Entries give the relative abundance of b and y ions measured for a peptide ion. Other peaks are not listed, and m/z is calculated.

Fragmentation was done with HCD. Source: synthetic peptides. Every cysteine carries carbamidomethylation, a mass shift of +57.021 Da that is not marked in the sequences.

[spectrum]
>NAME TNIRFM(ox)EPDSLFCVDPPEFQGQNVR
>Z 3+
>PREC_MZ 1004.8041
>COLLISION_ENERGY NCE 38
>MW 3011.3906
Masse 175.1190 Int. 14 y1
Masse 216.0979 Int. 10 b2
Masse 274.1874 Int. 3 y2
Masse 329.1819 Int. 2 b3
Masse 388.2303 Int. 5 y3
Masse 485.2831 Int. 9 b4
Masse 516.2889 Int. 3 y4
Masse 537.7700 Int. 10 y9 2+
Masse 573.3104 Int. 17 y5
Masse 586.2964 Int. 24 y10 2+
Masse 604.2742 Int. 3 b10 2+
Masse 632.3515 Int. 3 b5
Masse 693.3441 Int. 2 y12 2+
Masse 701.3689 Int. 14 y6
Masse 779.3868 Int. 6 b6
Masse 848.4373 Int. 30 y7
Masse 908.4294 Int. 16 b7
Masse 977.4799 Int. 15 y8
Masse 1074.5327 Int. 37 y9
Masse 1120.5092 Int. 8 b9
Masse 1171.5854 Int. 100 y10
Masse 1207.5413 Int. 7 b10
Masse 1286.6124 Int. 3 y11
Masse 1320.6252 Int. 5 b11
Masse 1467.6937 Int. 2 b12

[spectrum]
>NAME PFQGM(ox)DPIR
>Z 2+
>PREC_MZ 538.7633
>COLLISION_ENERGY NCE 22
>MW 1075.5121
Masse 175.1190 Int. 9 y1
Masse 245.1284 Int. 56 b2
Masse 373.1870 Int. 33 b3
Masse 385.2558 Int. 72 y3
Masse 416.7027 Int. 14 y7 2+
Masse 430.2085 Int. 3 b4
Masse 490.2369 Int. 32 y8 2+
Masse 500.2827 Int. 5 y4
Masse 577.2439 Int. 4 b5
Masse 647.3181 Int. 4 y5
Masse 692.2708 Int. 58 b6
Masse 704.3396 Int. 55 y6
Masse 832.3982 Int. 100 y7
Masse 902.4077 Int. 7 b8
Masse 979.4666 Int. 31 y8

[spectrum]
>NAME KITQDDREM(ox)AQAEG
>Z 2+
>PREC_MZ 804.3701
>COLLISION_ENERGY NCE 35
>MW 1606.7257
Masse 205.0819 Int. 23 y2
Masse 242.1863 Int. 47 b2
Masse 276.1190 Int. 13 y3
Masse 343.2340 Int. 17 b3
Masse 404.1776 Int. 7 y4
Masse 567.2664 Int. 23 b9 2+
Masse 586.3195 Int. 27 b5
Masse 602.7850 Int. 40 b10 2+
Masse 666.8143 Int. 100 b11 2+
Masse 701.3464 Int. 13 b6
Masse 702.3328 Int. 47 b12 2+
Masse 766.8541 Int. 37 b13 2+
Masse 857.4476 Int. 10 b7
Masse 907.3938 Int. 23 y8
Masse 986.4902 Int. 17 b8
Masse 1022.4208 Int. 23 y9
Masse 1137.4478 Int. 20 y10
Masse 1204.5626 Int. 17 b10
Masse 1265.5062 Int. 13 y11
Masse 1366.5540 Int. 50 y12

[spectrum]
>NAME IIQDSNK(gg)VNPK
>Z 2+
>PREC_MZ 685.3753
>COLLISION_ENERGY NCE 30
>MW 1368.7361
Masse 147.1128 Int. 5 y1
Masse 227.1754 Int. 37 b2
Masse 244.1656 Int. 56 y2
Masse 355.2340 Int. 15 b3
Masse 358.2085 Int. 43 y3
Masse 450.7485 Int. 5 y7 2+
Masse 457.2769 Int. 20 y4
Masse 470.2609 Int. 5 b4
Masse 508.2620 Int. 4 y8 2+
Masse 557.2930 Int. 2 b5
Masse 572.2913 Int. 44 y9 2+
Masse 628.8333 Int. 45 y10 2+
Masse 671.3359 Int. 2 b6
Masse 699.4148 Int. 13 y5
Masse 813.4577 Int. 15 y6
Masse 900.4897 Int. 39 y7
Masse 913.4738 Int. 6 b7
Masse 1012.5422 Int. 9 b8
Masse 1015.5167 Int. 98 y8
Masse 1143.5753 Int. 100 y9
Masse 1256.6593 Int. 6 y10

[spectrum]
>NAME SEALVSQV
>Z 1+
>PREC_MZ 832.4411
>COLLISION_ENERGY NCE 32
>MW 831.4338
Masse 217.0819 Int. 23 b2
Masse 246.1448 Int. 6 y2
Masse 288.1190 Int. 100 b3
Masse 333.1768 Int. 9 y3
Masse 401.2031 Int. 46 b4
Masse 432.2453 Int. 3 y4
Masse 500.2715 Int. 9 b5
Masse 545.3293 Int. 1 y5
Masse 587.3035 Int. 3 b6

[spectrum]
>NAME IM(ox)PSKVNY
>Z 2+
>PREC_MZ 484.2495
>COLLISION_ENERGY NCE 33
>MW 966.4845
Masse 182.0812 Int. 17 y1
Masse 261.1267 Int. 36 b2
Masse 296.1241 Int. 6 y2
Masse 354.1898 Int. 7 y6 2+
Masse 427.7075 Int. 8 y7 2+
Masse 523.2875 Int. 13 y4
Masse 610.3195 Int. 11 y5
Masse 707.3723 Int. 100 y6
Masse 854.4077 Int. 4 y7

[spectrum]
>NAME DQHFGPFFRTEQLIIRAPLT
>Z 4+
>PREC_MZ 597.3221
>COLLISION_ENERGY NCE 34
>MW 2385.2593
Masse 120.0655 Int. 100 y1
Masse 233.1496 Int. 1 y2
Masse 244.0928 Int. 9 b2
Masse 330.2024 Int. 7 y3
Masse 341.6508 Int. 3 b6 2+
Masse 381.1517 Int. 58 b3
Masse 392.2580 Int. 1 y7 2+
Masse 401.2395 Int. 2 y4
Masse 415.1850 Int. 2 b7 2+
Masse 528.2201 Int. 21 b4
Masse 557.3406 Int. 11 y5
Masse 566.7698 Int. 3 b9 2+
Masse 585.2416 Int. 13 b5
Masse 617.2936 Int. 2 b10 2+
Masse 662.6830 Int. 27 b16 3+
Masse 669.3789 Int. 2 y17 3+
Masse 670.4246 Int. 79 y6
Masse 681.8149 Int. 29 b11 2+
Masse 686.3621 Int. 50 b17 3+
Masse 705.9250 Int. 2 y12 2+
Masse 718.7130 Int. 15 b18 3+
Masse 745.8442 Int. 71 b12 2+
Masse 756.4077 Int. 25 b19 3+
Masse 757.7514 Int. 1 y19 3+
Masse 779.4592 Int. 4 y13 2+
Masse 783.5087 Int. 20 y7
Masse 802.3862 Int. 27 b13 2+
Masse 852.9934 Int. 1 y14 2+
Masse 858.9283 Int. 2 b14 2+
Masse 896.5928 Int. 3 y8
Masse 930.0305 Int. 17 y16 2+
Masse 1077.5658 Int. 2 b18 2+

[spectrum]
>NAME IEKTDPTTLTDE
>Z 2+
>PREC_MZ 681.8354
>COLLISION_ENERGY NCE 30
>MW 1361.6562
Masse 148.0604 Int. 47 y1
Masse 243.1339 Int. 31 b2
Masse 263.0874 Int. 100 y2
Masse 364.1351 Int. 61 y3
Masse 477.2191 Int. 20 y4
Masse 587.3035 Int. 61 b5
Masse 776.3672 Int. 25 y7
Masse 785.4039 Int. 20 b7
Masse 886.4517 Int. 67 b8
Masse 999.5357 Int. 47 b9
Masse 1100.5834 Int. 22 b10
Masse 1120.5369 Int. 33 y10
Masse 1215.6104 Int. 16 b11

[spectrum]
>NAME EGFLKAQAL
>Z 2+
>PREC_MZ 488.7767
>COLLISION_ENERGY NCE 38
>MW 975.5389
Masse 132.1019 Int. 100 y1
Masse 187.0713 Int. 24 b2
Masse 203.1390 Int. 37 y2
Masse 331.1976 Int. 5 y3
Masse 334.1397 Int. 20 b3
Masse 402.2347 Int. 6 y4
Masse 424.2554 Int. 5 y8 2+
Masse 447.2238 Int. 3 b4
Masse 530.3297 Int. 32 y5
Masse 575.3188 Int. 1 b5
Masse 643.4138 Int. 13 y6
Masse 646.3559 Int. 14 b6
Masse 774.4145 Int. 3 b7
Masse 790.4822 Int. 1 y7
Masse 845.4516 Int. 1 b8

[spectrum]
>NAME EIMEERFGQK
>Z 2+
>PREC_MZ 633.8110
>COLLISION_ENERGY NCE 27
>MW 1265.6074
Masse 147.1128 Int. 41 y1
Masse 243.1339 Int. 52 b2
Masse 374.1744 Int. 10 b3
Masse 479.2613 Int. 7 y4
Masse 512.7477 Int. 86 y8 2+
Masse 569.2897 Int. 31 y9 2+
Masse 635.3624 Int. 7 y5
Masse 764.4050 Int. 21 y6
Masse 893.4476 Int. 52 y7
Masse 1024.4880 Int. 100 y8
Masse 1120.5092 Int. 41 b9

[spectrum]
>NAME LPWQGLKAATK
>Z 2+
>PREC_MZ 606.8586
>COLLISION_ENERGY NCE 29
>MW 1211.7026
Masse 147.1128 Int. 11 y1
Masse 211.1441 Int. 13 b2
Masse 248.1605 Int. 5 y2
Masse 319.1976 Int. 5 y3
Masse 390.2347 Int. 3 y4
Masse 397.2234 Int. 6 b3
Masse 501.7902 Int. 20 y9 2+
Masse 518.3297 Int. 2 y5
Masse 525.2820 Int. 6 b4
Masse 550.3166 Int. 100 y10 2+
Masse 582.3035 Int. 3 b5
Masse 688.4352 Int. 25 y7
Masse 695.3875 Int. 2 b6
Masse 816.4938 Int. 18 y8
Masse 823.4825 Int. 2 b7
Masse 965.5567 Int. 5 b9
Masse 1002.5731 Int. 29 y9
Masse 1066.6044 Int. 5 b10
Masse 1099.6259 Int. 5 y10